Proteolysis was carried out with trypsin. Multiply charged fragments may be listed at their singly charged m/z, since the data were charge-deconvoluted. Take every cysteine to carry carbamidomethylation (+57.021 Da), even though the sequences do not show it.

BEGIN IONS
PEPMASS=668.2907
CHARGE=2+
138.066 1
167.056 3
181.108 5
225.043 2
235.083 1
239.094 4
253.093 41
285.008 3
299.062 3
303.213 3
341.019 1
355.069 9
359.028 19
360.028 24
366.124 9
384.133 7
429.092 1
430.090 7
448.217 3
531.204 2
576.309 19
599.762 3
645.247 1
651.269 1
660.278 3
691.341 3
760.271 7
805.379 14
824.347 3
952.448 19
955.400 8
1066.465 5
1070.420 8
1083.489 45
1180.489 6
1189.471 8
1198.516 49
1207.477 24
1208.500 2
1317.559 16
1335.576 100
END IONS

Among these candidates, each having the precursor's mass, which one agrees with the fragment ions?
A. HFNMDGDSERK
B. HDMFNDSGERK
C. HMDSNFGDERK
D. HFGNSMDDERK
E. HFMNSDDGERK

B

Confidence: 99%
Labelled peaks:
ion	m/z
y2	303.213
y5	576.309
y6	691.341
y7	805.379
y8	952.448
y9	1083.489
y10	1198.516
y10(2+)	599.762
b2	253.093
b3	384.133
b4	531.204
b5	645.247
b6	760.271
b10	1189.471
y9-NH3	1066.465
b2-H2O	235.083
b3-H2O	366.124
prec	1335.576